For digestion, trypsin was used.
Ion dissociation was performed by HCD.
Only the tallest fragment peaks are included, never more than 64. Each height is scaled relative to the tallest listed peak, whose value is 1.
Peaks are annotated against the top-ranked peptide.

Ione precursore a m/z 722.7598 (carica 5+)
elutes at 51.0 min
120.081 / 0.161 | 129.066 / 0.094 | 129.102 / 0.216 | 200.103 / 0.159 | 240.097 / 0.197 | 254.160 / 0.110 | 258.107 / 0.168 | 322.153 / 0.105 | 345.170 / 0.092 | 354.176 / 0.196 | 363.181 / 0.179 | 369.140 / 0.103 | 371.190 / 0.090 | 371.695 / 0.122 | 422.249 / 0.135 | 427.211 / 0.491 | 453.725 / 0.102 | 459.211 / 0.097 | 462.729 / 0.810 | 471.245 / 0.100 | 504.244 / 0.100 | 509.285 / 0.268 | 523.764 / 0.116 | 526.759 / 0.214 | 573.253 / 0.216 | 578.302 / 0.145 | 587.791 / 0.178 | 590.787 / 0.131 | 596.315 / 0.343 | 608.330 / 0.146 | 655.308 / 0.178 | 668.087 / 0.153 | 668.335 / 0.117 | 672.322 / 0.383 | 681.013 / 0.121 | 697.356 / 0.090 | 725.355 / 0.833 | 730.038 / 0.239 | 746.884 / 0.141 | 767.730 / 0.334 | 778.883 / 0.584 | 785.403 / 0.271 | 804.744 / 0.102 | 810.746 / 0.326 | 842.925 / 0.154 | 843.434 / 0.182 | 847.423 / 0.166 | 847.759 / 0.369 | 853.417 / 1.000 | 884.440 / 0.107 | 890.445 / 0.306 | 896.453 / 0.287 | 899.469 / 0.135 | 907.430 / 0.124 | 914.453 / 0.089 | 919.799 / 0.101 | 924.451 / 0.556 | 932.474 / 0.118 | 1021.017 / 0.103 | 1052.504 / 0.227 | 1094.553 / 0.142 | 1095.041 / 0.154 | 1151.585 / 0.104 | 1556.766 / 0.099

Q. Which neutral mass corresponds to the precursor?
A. Take the m/z, subtract 1.00728, multiply what remains by 5, and you get 3608.763 Da.

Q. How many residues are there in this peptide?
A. Number of residues: 32.

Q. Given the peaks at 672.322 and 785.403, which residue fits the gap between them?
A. Taking the difference yields 113.081, in agreement with leucine or isoleucine (L/I), residue mass 113.084.

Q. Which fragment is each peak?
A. imm F at 120.081, internal GA at 129.066, internal QA at 200.103, internal EQ-H2O at 240.097, b2 at 254.160, internal EQ at 258.107, y2 at 322.153, b7-H2O++ at 354.176, b7++ at 363.181, internal QEL at 371.190, b4 at 422.249, b8++ at 427.211, b9-H2O++ at 453.725, y3 at 459.211, b9++ at 462.729, internal ELFN at 504.244, b5 at 509.285, y8++ at 523.764, b10++ at 526.759, y4 at 573.253, b6-H2O at 578.302, y10++ at 587.791, b11++ at 590.787, b6 at 596.315, b12++ at 655.308, y5 at 672.322, y18+++ at 681.013, a7 at 697.356, b7 at 725.355, y19+++ at 730.038, y14-CH4SO++ at 746.884, y20+++ at 767.730, y14++ at 778.883, y6 at 785.403, y21+++ at 810.746, y15++ at 842.925, y15++ isotope at 843.434, b8 at 853.417, a9 at 896.453, y16++ at 899.469, b9-NH3 at 907.430, y24+++ at 919.799, b9 at 924.451, y7 at 932.474, y18++ at 1021.017, b10 at 1052.504, y19++ at 1094.553, y14 at 1556.766

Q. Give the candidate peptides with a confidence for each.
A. RPPASSEQAQQELFNELKPAVDGANFIVNHM(ox)R
Match confidence: near certain, 99%

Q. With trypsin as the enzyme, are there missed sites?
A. No missed cleavages.

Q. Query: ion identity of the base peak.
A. It is b8 at m/z 853.417: the first 8 residues (RPPASSEQ), charge 1+.